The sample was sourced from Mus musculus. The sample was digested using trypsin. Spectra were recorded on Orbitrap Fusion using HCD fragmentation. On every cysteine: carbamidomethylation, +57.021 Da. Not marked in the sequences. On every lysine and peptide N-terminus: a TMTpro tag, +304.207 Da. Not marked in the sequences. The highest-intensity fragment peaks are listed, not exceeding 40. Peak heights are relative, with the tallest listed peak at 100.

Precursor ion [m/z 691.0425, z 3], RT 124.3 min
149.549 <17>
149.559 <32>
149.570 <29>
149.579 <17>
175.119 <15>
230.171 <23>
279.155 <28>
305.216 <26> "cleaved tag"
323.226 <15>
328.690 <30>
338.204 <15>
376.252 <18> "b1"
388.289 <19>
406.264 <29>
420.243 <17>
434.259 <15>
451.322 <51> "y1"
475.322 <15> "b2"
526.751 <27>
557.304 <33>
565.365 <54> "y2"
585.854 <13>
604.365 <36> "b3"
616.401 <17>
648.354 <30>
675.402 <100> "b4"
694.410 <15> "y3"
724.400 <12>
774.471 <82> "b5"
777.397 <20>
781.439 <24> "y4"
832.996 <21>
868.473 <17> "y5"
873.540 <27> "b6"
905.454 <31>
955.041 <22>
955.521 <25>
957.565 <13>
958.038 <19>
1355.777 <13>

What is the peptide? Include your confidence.
AVEAVVNDTSSENK
Match confidence: 0.99

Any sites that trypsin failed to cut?
No.

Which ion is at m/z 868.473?
m/z 868.473 is assigned as y5, that is, the last 5 residues (SSENK), charge 1+.

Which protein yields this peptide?
HEAT repeat-containing protein 5B (Heatr5b, Q8C547), residues 391 to 404.

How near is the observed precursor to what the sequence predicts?
Calculation gives m/z 691.0436, hence an error of -1.6 ppm.